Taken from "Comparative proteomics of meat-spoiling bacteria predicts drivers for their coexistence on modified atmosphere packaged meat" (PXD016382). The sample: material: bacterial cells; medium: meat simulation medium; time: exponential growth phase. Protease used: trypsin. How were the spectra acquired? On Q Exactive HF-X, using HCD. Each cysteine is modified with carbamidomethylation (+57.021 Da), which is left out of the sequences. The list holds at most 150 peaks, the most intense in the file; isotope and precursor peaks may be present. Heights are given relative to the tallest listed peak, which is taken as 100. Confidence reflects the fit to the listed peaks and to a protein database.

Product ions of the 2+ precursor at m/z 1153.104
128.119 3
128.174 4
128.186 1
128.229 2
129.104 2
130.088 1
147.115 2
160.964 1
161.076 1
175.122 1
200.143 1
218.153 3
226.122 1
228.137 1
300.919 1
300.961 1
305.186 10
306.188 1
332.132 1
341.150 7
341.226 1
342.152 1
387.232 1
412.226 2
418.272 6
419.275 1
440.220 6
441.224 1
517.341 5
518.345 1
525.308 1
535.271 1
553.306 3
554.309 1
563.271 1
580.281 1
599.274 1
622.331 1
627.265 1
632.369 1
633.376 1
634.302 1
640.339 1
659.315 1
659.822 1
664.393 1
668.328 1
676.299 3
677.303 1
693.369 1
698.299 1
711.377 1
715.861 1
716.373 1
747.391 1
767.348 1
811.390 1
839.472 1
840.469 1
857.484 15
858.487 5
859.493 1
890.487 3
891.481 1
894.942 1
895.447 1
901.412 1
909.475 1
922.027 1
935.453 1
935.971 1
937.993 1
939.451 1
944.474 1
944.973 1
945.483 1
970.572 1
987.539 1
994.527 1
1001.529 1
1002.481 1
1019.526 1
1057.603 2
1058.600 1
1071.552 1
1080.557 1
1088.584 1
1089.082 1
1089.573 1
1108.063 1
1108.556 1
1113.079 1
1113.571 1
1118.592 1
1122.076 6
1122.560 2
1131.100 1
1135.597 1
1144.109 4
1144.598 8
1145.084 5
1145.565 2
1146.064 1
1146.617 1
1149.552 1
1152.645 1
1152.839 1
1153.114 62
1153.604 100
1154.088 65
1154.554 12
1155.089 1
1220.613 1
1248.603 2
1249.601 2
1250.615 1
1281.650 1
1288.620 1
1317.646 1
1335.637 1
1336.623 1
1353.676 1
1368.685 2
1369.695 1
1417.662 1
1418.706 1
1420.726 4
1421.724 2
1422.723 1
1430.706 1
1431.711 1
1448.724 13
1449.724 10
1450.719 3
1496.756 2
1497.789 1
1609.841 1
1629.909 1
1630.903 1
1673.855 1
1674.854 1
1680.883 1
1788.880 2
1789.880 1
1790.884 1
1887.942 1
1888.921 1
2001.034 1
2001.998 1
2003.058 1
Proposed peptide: EAMMGRPGATFVSIPQDVISAK
Certainty: 0.99
PTMs: none
Theoretical neutral mass: 2304.1606 Da
Bond coverage: 14 of 21
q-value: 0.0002
Stretches of unproven order: A2-M3, G5-R6, P7-A9, T10-V12, P15-Q16
Ion assignments: [(147.115, "y_1+ +K"), (218.153, "y_2+ +A"), (305.186, "y_3+ +S"), (418.272, "y_4+ +I"), (517.341, "y_5+ +V"), (632.369, "y_6+ +D"), (857.484, "y_8+ +PQ"), (970.572, "y_9+ +I"), (1057.603, "y_10+ +S"), (1629.909, "y_16+"), (922.027, "y_18++ +GR"), (987.539, "y_19++ +M"), (1088.584, "y_21++ +AM"), (332.132, "b_3+ +EAM"), (676.299, "b_6+ +MGR"), (901.412, "b_9+ +PGA"), (1248.603, "b_12+ +TFV"), (1335.637, "b_13+ +S"), (668.328, "b_13++"), (1448.724, "b_14+ +I"), (1788.880, "b_17+ +PQD"), (894.942, "b_17++"), (1887.942, "b_18+ +V"), (944.474, "b_18++"), (2001.034, "b_19+ +I"), (129.104, "y_1-H2O+"), (130.088, "y_1-NH3+"), (200.143, "y_2-H2O+"), (839.472, "y_8-H2O+"), (659.315, "b_13-H2O++"), (1430.706, "b_14-H2O+"), (715.861, "b_14-H2O++"), (1220.613, "a_12+"), (1420.726, "a_14+"), (1144.598, "p-NH3++"), (226.122, "int PQ"), (341.150, "int PQD"), (440.220, "int PQDV"), (553.306, "int PQDVI"), (640.339, "int PQDVIS"), (306.188, "y_3+ isotope"), (342.152, "int PQD isotope"), (419.275, "y_4+ isotope"), (441.224, "int PQDV isotope"), (518.345, "y_5+ isotope"), (554.309, "int PQDVI isotope"), (633.376, "y_6+ isotope"), (659.822, "b_13-H2O++ isotope"), (677.303, "b_6+ isotope"), (840.469, "y_8-H2O+ isotope"), (858.487, "y_8+ isotope"), (859.493, "y_8+ 2nd isotope"), (895.447, "b_17++ isotope"), (944.973, "b_18++ isotope"), (945.483, "b_18++ 2nd isotope"), (1058.600, "y_10+ isotope"), (1089.082, "y_21++ isotope"), (1249.601, "b_12+ isotope"), (1250.615, "b_12+ 2nd isotope"), (1421.724, "a_14+ isotope"), (1422.723, "a_14+ 2nd isotope"), (1431.711, "b_14-H2O+ isotope"), (1449.724, "b_14+ isotope"), (1450.719, "b_14+ 2nd isotope"), (1630.903, "y_16+ isotope"), (1789.880, "b_17+ isotope"), (1790.884, "b_17+ 2nd isotope")]